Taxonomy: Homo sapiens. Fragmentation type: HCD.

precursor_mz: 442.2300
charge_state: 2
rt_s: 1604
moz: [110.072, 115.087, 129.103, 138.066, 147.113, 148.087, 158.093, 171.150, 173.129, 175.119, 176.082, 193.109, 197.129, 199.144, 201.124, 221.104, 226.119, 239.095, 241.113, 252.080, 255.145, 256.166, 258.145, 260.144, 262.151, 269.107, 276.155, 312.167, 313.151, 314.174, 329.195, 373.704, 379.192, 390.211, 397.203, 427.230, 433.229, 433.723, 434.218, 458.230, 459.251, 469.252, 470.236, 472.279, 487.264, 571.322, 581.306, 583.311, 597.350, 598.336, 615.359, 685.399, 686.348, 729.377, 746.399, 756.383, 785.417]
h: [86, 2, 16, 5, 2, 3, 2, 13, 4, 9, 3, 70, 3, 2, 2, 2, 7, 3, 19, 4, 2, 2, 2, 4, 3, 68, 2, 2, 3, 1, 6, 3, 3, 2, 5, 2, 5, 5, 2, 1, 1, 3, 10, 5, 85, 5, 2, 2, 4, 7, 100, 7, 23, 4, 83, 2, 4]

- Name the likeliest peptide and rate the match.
  HMKPQSR
Chance of being right: 90%
Other candidates: none

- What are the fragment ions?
  * 110.072 = imm(H)
* 158.093 = y1-NH3+
* 175.119 = y1+
* 226.119 = PQ internal
* 241.113 = a2+
* 260.144 = MK internal
* 262.151 = y2+
* 269.107 = b2+
* 313.151 = PQS internal
* 373.704 = y6++
* 379.192 = b3-H2O+
* 390.211 = y3+
* 397.203 = b3+
* 433.229 = p-H2O++
* 433.723 = p-NH3++
* 469.252 = y4-H2O+
* 470.236 = y4-NH3+
* 487.264 = y4+
* 597.350 = y5-H2O+
* 598.336 = y5-NH3+
* 615.359 = y5+
* 729.377 = y6-NH3+
* 746.399 = y6+

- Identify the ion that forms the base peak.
  m/z: 615.359 | Ion: y5+ | Description: the last 5 residues (KPQSR), charge 1+

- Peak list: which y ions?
  y1, y2, y3, y4, y5 and y6.

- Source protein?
  POC1 centriolar protein homolog A (POC1A, Q8NBT0), residues 47 to 53.

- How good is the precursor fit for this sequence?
  Calculated m/z 442.2320 implies an error of -4.5 ppm.